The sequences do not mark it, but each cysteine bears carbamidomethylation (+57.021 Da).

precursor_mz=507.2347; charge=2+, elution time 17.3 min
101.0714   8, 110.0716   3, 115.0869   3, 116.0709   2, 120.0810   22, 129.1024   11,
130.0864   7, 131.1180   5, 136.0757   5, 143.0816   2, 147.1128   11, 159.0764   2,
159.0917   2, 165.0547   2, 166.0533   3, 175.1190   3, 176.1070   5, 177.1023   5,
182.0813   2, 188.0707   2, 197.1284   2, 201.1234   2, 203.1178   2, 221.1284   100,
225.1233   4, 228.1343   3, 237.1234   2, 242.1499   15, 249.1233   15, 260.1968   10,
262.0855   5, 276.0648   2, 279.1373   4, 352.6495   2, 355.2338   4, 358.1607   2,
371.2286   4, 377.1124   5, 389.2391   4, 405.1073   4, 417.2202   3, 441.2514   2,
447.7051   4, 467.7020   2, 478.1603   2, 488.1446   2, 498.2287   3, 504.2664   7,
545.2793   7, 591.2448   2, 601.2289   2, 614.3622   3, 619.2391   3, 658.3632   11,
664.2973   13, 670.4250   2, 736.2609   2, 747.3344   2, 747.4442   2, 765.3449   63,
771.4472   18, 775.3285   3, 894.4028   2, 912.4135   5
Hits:
1. TFTCDELK: firm, 99%
Elemental formula: C43H68N10O16S; Precursor mass error: +1.3 ppm; Share of listed intensity explained: 66%; Backbone bonds with an ion: 7 of 7; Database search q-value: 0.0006; Residues the ladder does not order: none
Ion assignments:
101.0714   8 "n/a", 110.0716   3 "n/a", 115.0869   3 "n/a", 116.0709   2 "n/a", 120.0810   22 "immonium F", 129.1024   11 "y1-H2O",
130.0864   7 "y1-NH3", 131.1180   5 "n/a", 136.0757   5 "n/a", 143.0816   2 "n/a", 147.1128   11 "y1", 159.0764   2 "n/a",
159.0917   2 "n/a", 165.0547   2 "n/a", 166.0533   3 "n/a", 175.1190   3 "n/a", 176.1070   5 "n/a", 177.1023   5 "n/a",
182.0813   2 "n/a", 188.0707   2 "n/a", 197.1284   2 "n/a", 201.1234   2 "n/a", 203.1178   2 "n/a", 221.1284   100 "a2",
225.1233   4 "n/a", 228.1343   3 "n/a", 237.1234   2 "n/a", 242.1499   15 "n/a", 249.1233   15 "b2", 260.1968   10 "y2",
262.0855   5 "int TC", 276.0648   2 "int CD", 279.1373   4 "n/a", 352.6495   2 "n/a", 355.2338   4 "n/a", 358.1607   2 "int DEL",
371.2286   4 "y3-H2O", 377.1124   5 "int TCD", 389.2391   4 "y3", 405.1073   4 "int CDE", 417.2202   3 "n/a", 441.2514   2 "n/a",
447.7051   4 "y7-H2O^2+", 467.7020   2 "n/a", 478.1603   2 "n/a", 488.1446   2 "n/a", 498.2287   3 "p-H2O^2+", 504.2664   7 "y4",
545.2793   7 "n/a", 591.2448   2 "n/a", 601.2289   2 "n/a", 614.3622   3 "n/a", 619.2391   3 "n/a", 658.3632   11 "n/a",
664.2973   13 "y5", 670.4250   2 "n/a", 736.2609   2 "b6-H2O", 747.3344   2 "y6-H2O", 747.4442   2 "n/a", 765.3449   63 "y6",
771.4472   18 "n/a", 775.3285   3 "n/a", 894.4028   2 "y7-H2O", 912.4135   5 "y7"

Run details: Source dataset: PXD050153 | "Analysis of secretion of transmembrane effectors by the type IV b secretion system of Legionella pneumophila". The sample was prepared from Legionella pneumophila. Protease for the digest: trypsin. Which instrument and fragmentation? Q Exactive and HCD.